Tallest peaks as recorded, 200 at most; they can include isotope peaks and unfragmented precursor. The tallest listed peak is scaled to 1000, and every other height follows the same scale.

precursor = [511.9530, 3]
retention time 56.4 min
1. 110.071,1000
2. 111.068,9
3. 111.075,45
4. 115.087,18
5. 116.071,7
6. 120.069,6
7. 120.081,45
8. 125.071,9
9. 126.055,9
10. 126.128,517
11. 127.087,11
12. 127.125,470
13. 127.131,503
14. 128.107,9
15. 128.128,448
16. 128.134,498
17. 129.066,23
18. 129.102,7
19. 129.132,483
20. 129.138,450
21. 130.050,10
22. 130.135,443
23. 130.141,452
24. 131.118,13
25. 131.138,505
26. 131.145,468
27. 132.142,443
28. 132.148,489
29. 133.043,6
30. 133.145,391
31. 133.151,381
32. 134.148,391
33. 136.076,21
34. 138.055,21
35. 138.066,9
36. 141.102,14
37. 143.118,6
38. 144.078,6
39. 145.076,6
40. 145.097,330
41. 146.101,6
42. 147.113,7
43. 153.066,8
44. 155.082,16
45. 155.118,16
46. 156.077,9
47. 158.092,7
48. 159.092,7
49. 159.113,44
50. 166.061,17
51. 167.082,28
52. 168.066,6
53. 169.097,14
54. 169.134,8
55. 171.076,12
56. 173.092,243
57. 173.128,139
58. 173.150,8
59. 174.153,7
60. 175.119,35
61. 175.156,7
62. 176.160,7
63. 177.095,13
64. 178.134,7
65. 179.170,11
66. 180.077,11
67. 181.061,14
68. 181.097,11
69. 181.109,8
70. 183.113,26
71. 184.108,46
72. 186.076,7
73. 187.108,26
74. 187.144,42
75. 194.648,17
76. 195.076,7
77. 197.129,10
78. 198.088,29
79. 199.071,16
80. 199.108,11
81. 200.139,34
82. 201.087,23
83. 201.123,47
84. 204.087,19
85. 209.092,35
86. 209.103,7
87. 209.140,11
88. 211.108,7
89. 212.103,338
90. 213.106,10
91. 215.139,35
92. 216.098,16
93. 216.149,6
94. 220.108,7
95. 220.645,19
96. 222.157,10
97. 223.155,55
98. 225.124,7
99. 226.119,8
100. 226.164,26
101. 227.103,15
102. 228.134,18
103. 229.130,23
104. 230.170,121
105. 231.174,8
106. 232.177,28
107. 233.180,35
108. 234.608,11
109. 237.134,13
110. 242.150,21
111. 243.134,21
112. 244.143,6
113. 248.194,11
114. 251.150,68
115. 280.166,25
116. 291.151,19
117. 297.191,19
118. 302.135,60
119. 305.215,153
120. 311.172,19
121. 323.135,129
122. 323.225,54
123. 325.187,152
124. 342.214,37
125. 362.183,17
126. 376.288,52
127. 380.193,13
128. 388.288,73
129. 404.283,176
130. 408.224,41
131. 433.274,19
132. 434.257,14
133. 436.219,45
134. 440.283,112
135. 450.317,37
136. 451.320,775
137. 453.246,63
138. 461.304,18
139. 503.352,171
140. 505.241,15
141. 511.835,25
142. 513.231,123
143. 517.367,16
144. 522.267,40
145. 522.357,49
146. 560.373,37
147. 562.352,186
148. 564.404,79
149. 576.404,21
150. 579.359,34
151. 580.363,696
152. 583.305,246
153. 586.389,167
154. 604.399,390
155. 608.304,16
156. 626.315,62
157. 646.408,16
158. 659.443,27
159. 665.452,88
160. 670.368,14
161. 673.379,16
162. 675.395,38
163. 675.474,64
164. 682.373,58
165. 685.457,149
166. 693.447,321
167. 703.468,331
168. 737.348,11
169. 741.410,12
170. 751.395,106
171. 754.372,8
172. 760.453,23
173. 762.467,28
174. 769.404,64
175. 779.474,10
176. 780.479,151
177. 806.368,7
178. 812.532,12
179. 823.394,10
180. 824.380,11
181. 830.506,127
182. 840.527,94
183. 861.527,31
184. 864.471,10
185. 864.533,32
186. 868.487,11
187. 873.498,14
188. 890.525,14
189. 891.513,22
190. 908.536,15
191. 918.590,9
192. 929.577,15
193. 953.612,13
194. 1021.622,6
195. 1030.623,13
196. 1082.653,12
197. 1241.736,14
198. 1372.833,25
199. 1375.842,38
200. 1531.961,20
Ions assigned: y1 (451.320), y1^2 (226.164), y2 (580.363), y3 (693.447), y4 (780.479), y5 (908.536), y6 (1021.622), b2 (173.092), b3 (302.135), b6 (626.315), b7 (754.372), y2-H2O (562.352), y4-H2O (762.467), y5-H2O (890.525), y5-NH3 (891.513), b2-H2O (155.082), b6-H2O (608.304), b7-NH3 (737.348), b8-H2O (823.394), b8-NH3 (824.380), a2 (145.097), internal-PNL (325.187), internal-PNLQ (453.246), tag ion (305.215), reporter ion (126.128), reporter ion (127.125), reporter ion (127.131), reporter ion (128.128), reporter ion (128.134), reporter ion (129.132), reporter ion (129.138), reporter ion (130.135), reporter ion (130.141), reporter ion (131.138), reporter ion (131.145), reporter ion (132.142), reporter ion (132.148), reporter ion (133.145), reporter ion (133.151), reporter ion (134.148), a2 M+1 (146.101)
Candidates, best first: {"TAEPNLQSLEK[+304.2071]": "99%"}
PTMs: a TMTpro tag on K11; Formula: C60[13C]7H113N15[15N]2O23; Calculated mass: 1532.8371 Da; Precursor error: +0.1 ppm; Bond coverage: 8 of 10; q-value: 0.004; Taxon: Rattus norvegicus

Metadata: The sample originates from Rattus norvegicus. Sample conditions: material: hippocampus; time: young adult (8 weeks old at start); tmt mix: ethanol gavage and water gavage rats; fraction: 11. Digested with trypsin. MS/MS acquired on Q Exactive HF.